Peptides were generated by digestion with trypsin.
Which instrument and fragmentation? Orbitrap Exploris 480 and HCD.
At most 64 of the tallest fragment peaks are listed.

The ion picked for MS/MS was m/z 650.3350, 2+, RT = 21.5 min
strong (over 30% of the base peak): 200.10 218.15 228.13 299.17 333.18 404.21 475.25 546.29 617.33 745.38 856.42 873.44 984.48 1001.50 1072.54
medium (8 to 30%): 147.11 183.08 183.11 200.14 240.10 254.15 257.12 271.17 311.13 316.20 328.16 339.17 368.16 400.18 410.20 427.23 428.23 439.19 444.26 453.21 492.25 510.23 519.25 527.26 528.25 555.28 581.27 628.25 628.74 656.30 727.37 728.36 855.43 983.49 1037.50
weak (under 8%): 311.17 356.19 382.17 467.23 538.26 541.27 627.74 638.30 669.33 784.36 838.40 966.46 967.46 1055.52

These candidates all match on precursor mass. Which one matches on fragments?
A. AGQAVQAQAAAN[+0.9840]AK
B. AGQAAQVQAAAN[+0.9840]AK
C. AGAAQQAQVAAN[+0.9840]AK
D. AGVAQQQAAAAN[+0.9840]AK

D, AGVAQQQAAAAN[+0.9840]AK.

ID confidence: 99%
Fragment ions: 147.11 y1 +K | 218.15 y2 +A | 333.18 y3 +N[+0.9840] | 404.21 y4 +A | 475.25 y5 +A | 546.29 y6 +A | 617.33 y7 +A | 745.38 y8 +Q | 873.44 y9 +Q | 1001.50 y10 +Q | 1072.54 y11 +A | 228.13 b3 +AGV | 299.17 b4 +A | 427.23 b5 +Q | 555.28 b6 +Q | 728.36 y8-NH3 | 856.42 y9-NH3 | 984.48 y10-NH3 | 1055.52 y11-NH3 | 410.20 b5-NH3 | 538.26 b6-NH3 | 200.14 a3 | 271.17 a4 | 200.10 int AQ | 257.12 int QQ | 328.16 int AQQ | 356.19 int GVAQ